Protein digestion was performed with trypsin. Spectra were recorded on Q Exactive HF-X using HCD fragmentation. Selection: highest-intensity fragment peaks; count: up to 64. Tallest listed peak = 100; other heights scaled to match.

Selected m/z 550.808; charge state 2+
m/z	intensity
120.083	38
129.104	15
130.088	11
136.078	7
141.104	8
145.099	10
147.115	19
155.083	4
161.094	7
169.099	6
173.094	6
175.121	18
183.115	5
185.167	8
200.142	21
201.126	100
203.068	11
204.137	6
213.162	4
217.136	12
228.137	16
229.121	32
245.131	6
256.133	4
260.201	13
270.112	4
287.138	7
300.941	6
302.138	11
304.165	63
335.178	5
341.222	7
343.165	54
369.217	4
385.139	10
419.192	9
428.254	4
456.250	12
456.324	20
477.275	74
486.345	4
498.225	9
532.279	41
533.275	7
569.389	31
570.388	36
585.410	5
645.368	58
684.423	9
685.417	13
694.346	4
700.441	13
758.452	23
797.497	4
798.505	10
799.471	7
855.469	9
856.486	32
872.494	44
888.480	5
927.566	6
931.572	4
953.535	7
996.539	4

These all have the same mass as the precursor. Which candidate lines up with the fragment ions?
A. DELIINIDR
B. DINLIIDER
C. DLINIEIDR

B
b and y ions that find a matching peak: 1 for A, 10 for B and 6 for C.

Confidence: confident
Assignments:
201.126	a2
304.165	y2
645.368	y5
343.165	b3
872.494	y7
532.279	y4
229.121	b2
758.452	y6
200.142	internal-IN-CO
175.121	y1
228.137	internal-IN
456.250	b4
419.192	y3
855.469	y7-NH3
341.222	internal-INL
287.138	y2-NH3
428.254	a4